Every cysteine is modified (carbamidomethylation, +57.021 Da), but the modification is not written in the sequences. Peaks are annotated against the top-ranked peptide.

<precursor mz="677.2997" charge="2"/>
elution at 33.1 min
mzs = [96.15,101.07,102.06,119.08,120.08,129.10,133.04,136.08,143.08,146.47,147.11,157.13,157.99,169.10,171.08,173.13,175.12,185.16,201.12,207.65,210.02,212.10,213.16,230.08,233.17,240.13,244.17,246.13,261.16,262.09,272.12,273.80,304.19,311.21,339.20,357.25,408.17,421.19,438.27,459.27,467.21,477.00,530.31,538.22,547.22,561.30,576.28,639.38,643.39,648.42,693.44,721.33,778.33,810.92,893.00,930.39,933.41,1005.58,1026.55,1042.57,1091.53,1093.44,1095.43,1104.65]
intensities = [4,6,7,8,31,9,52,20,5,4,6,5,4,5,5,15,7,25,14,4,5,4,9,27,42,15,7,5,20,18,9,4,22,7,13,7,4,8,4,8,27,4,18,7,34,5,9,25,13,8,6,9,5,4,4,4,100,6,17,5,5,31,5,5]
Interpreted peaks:
175.12: y1
561.30: y5
721.33: y6
933.41: y8
467.21: y8(2+)
1093.44: y9
547.22: y9(2+)
261.16: b2
421.19: b3
538.22: y9-H2O(2+)
233.17: a2
102.06: immonium E
120.08: immonium F
133.04: immonium C(cam)
Putative IDs:
1. FLCPDCEASVR	0.99
Mods: only the fixed ones
Precursor mass error: -0.3 ppm
Matched intensity: 46%
Observed mass: 1352.585 Da

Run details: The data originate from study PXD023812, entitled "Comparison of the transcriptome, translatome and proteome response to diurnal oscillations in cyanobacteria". Biological source: Synechocystis sp. PCC 6803 substr. GT-I. Experimental condition: strain: PCC 6803 substrain GT-I; material: cells; medium: BG-11; setting: turbidostat photobioreactor, artificial day-night light regime, 7% CO2. Protease used: trypsin. Fragment spectra were generated by HCD and measured on Q Exactive HF.